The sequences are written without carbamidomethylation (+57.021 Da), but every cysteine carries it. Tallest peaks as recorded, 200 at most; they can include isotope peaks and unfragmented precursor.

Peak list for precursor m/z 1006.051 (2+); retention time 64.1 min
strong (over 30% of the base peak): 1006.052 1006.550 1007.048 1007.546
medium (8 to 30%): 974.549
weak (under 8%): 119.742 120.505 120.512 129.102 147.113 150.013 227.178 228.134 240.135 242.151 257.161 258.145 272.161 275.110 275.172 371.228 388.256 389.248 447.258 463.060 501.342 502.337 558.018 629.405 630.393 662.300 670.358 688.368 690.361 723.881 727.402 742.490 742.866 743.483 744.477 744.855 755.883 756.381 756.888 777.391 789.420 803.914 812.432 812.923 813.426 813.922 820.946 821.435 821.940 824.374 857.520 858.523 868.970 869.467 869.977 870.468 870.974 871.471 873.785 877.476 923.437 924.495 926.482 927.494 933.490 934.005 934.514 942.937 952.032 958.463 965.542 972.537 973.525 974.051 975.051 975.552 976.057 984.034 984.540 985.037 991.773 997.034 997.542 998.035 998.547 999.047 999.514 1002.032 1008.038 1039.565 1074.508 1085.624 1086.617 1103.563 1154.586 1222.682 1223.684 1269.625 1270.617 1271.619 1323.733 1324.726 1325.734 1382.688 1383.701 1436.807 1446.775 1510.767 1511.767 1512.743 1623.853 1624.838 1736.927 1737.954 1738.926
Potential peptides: {"TGLVGM[Oxidation]LTHLDDLQLIQK": "99%"}
Elemental formula: C88H151N23O28S
Theoretical neutral mass: 2010.0820 Da
Cleavages seen: 14 of 17
Residues whose order the peaks leave open: T1-L3, G5-M6
Peak annotations: 129.102 y1-H2O | 147.113 y1 | 227.178 int LI | 242.151 int LQ | 257.161 y2-H2O | 258.145 y2-NH3 | 272.161 b3 | 275.172 y2 | 371.228 b4 | 388.256 y3 | 501.342 y4 | 629.405 y5 | 670.358 b7-H2O | 688.368 b7 | 742.490 y6 | 755.883 b14++ | 756.381 b14++ isotope | 756.888 b14++ 2nd isotope | 789.420 b8 | 803.914 b15-NH3++ | 812.432 b15++ | 820.946 y14++ | 857.520 y7 | 858.523 y7 isotope | 868.970 b16++ | 869.467 b16++ isotope | 924.495 b17-NH3++ | 926.482 b9 | 972.537 y8 | 974.051 prec-CH4SO++ | 974.549 prec-CH4SO++ isotope | 975.051 prec-CH4SO++ 2nd isotope | 975.552 prec-CH4SO++ 3rd isotope | 997.034 prec-H2O++ | 997.542 prec-NH3++ | 1006.052 prec++ | 1006.550 prec++ isotope | 1007.048 prec++ 2nd isotope | 1007.546 prec++ 3rd isotope | 1039.565 b10 | 1085.624 y9 | 1154.586 b11 | 1222.682 y10 | 1223.684 y10 isotope | 1269.625 b12 | 1270.617 b12 isotope | 1271.619 b12 2nd isotope | 1323.733 y11 | 1324.726 y11 isotope | 1325.734 y11 2nd isotope | 1382.688 b13 | 1383.701 b13 isotope | 1436.807 y12 | 1510.767 b14 | 1511.767 b14 isotope | 1623.853 b15 | 1736.927 b16

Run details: Taxon: Homo sapiens. The sample was digested using trypsin. MS/MS fragmentation: HCD.